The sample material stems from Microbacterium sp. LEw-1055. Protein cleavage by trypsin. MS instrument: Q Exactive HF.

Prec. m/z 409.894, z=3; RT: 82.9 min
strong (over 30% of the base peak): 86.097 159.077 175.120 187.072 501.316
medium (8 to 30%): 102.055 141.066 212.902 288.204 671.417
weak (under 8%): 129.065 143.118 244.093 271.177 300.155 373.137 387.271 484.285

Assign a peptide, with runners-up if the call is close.
DAGEIAGLNVLR
Confidence: 99%

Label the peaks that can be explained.
Imm-L/I 86.10, Imm-E 102.06, internal AG 129.07, a2 159.08, y1 175.12, b2 187.07, b3 244.09, y2-NH3 271.18, y2 288.20, internal GEI 300.16, b4 373.14, y3 387.27, y4-NH3 484.29, y4 501.32, y6 671.42